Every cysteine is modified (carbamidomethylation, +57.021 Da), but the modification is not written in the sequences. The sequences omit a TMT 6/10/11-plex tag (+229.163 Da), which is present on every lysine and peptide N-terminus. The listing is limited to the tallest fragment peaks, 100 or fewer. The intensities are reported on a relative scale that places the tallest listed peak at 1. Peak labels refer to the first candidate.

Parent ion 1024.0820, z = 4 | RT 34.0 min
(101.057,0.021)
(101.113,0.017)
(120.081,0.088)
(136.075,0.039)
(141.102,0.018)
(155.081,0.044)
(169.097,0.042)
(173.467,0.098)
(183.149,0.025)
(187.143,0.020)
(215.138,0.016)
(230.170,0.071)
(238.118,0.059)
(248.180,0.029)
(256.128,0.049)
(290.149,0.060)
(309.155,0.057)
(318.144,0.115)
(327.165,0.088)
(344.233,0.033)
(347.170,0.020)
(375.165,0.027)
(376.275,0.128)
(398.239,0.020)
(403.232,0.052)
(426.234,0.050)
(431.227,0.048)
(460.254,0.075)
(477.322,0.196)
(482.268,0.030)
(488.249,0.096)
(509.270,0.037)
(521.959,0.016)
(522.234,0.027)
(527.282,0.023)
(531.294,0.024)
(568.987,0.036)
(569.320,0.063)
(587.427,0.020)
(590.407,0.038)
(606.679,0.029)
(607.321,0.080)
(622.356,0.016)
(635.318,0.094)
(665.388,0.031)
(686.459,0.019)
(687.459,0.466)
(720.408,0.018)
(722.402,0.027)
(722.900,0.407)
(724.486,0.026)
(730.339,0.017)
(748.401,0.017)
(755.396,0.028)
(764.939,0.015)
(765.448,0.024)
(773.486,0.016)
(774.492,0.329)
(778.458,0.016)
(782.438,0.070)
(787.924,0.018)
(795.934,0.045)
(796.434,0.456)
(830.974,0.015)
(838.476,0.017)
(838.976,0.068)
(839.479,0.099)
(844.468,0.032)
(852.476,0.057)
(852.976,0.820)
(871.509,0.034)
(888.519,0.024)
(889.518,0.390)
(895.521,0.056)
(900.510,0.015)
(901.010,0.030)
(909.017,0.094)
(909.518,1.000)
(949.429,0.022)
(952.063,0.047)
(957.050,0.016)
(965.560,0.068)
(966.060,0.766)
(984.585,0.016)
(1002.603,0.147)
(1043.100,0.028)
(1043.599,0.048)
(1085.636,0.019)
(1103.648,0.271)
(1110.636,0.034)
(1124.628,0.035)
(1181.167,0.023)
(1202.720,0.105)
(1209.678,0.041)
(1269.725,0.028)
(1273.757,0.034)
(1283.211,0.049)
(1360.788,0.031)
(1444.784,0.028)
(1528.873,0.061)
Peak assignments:
mz,ion
376.275,y(1) +K
477.322,y(2) +T
590.407,y(3) +I
687.459,y(4) +P
344.233,y(4)++
774.492,y(5) +S
889.518,y(6) +D
1002.603,y(7) +L
1103.648,y(8) +T
1202.720,y(9) +V
1273.757,y(10) +A
1360.788,y(11) +S
1528.873,y(13) +PA
764.939,y(13)++
838.476,y(14)++ +F
587.427,b(1) +K
724.486,b(2) +H
665.388,b(8)++
1444.784,b(9) +D
722.900,b(9)++
482.268,b(9)+++
796.434,b(10)++ +F
531.294,b(10)+++
852.976,b(11)++ +L
568.987,b(11)+++
909.518,b(12)++ +L
606.679,b(12)+++
966.060,b(13)++ +L
1043.100,b(15)++ +PG
1124.628,b(16)++ +Y
1181.167,b(17)++ +I
1209.678,b(18)++ +G
1283.211,b(19)++ +F
871.509,y(6)-H2O
984.585,y(7)-H2O
1085.636,y(8)-H2O
787.924,b(10)-NH3++
844.468,b(11)-NH3++
900.510,b(12)-H2O++
901.010,b(12)-NH3++
957.050,b(13)-H2O++
141.102,internal PA-CO
155.081,internal PG
169.097,internal PA
187.143,internal LT-CO
215.138,internal LT
238.118,internal PAS-H2O
256.128,internal PAS
318.144,internal PGY
327.165,internal PASA
426.234,internal PASAV
431.227,internal LPGY
488.249,internal PGYIG
527.282,internal PASAVT
635.318,internal PGYIGF
120.081,F immonium
136.075,Y immonium
230.170,cleaved tag
569.320,b(11)+++ M+1
765.448,y(13)++ M+1
1043.599,b(15)++ M+1
Rank 1: KHGGLTYNDFLLLPGYIGFPASAVTLDSPITK (confident)
Modified residues: only the fixed ones
Theoretical neutral mass: 4092.2908 Da
Mass error: +2.0 ppm
Source protein: Inosine-5'-monophosphate dehydrogenase (CTHT_0060430, G0SF13)
Location: 45-76
Species: Chaetomium thermophilum
Neutral mass: 4092.299 Da

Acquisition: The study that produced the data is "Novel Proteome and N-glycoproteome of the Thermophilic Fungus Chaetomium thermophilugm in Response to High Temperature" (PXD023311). The sample material stems from Thermochaetoides thermophila. Recorded for this sample: strain: CGMCC 3.17990; material: mycelium; medium: CCM medium; time: 3 days growth; temperature: 30, 50 and 55 °C mixed in one TMT set; fraction: 10. The digesting enzyme was trypsin. Note that the data were acquired on Q Exactive Plus with HCD fragmentation.